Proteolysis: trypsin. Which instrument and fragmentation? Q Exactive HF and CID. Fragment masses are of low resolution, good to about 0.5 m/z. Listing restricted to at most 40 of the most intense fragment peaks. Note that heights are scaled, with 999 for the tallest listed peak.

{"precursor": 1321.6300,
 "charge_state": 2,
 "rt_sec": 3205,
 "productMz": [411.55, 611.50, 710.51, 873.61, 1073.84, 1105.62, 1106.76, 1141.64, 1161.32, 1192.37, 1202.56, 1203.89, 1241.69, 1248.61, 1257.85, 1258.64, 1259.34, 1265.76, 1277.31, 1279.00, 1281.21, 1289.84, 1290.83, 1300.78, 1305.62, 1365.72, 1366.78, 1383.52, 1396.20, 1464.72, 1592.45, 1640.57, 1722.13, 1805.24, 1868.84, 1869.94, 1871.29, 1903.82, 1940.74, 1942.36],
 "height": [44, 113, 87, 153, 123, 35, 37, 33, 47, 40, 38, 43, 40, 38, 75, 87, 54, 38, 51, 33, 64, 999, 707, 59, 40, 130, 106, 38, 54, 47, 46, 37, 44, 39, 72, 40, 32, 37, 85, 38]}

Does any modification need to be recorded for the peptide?
Yes. Modification(s): oxidation on M2 and oxidation on M9.

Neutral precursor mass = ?
The neutral mass is 2641.245 Da, from (m/z − 1.00728) × 2.

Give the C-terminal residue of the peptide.
R, that is, arginine.

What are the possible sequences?
#1 LM[Oxidation]TAAQAAM[Oxidation]EQVYEAEYVSLHVR (confidence 0.99)

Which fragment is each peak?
{"y3+": 411.55, "y5+": 611.50, "y6+": 710.51, "y7+": 873.61, "y9+": 1073.84, "y10+": 1202.56, "y11+": 1365.72, "y12+": 1464.72, "y14+": 1722.13, "y15+": 1868.84, "y19++": 1105.62, "b15+": 1640.57, "y11+ isotope": 1366.78, "y15+ isotope": 1869.94}

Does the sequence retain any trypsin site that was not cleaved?
Missed cleavages: none.

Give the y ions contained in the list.
y3, y5, y6, y7, y9, y10, y11, y12, y14, y15 and y19.